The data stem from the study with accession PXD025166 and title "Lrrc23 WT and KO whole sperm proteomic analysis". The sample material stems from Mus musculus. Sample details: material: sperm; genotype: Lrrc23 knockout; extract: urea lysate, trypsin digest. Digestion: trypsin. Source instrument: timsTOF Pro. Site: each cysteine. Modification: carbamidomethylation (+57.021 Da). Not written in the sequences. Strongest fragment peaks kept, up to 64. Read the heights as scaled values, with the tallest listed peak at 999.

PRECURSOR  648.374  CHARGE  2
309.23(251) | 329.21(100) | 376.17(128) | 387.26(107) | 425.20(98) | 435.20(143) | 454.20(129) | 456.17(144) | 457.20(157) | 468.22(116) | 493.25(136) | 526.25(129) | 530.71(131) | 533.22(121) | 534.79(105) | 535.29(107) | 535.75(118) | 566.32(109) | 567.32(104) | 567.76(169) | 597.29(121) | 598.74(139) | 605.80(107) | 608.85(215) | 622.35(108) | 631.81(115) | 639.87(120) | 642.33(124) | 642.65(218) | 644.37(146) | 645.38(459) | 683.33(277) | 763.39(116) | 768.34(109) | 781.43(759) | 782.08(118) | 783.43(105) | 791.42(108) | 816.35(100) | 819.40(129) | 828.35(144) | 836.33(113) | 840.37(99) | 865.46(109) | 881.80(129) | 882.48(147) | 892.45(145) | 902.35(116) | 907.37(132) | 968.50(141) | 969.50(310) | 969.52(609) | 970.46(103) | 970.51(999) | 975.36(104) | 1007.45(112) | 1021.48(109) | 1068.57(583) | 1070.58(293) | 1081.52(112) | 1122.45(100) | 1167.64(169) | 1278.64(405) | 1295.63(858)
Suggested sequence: KVVSTHEQVLR
Probability: 0.99
Modified residues: none; Molecular formula: C56H98N18O17; Calculated monoisotopic mass: 1294.7357 Da; Intensity explained: 26%; Bond coverage: 6 of 10; Observed mass: 1294.733 Da; Residues whose order the peaks leave open: T5-H6, Q8-R11
Peak annotations: y5 (644.37), y7 (882.48), y8 (969.52), y9 (1068.57), y9 2+ (534.79), y10 (1167.64), b7 (781.43), y7-NH3 (865.46), b3-H2O (309.23), b8-NH3 (892.45), p-NH3 2+ (639.87), y9 2+ isotope (535.29)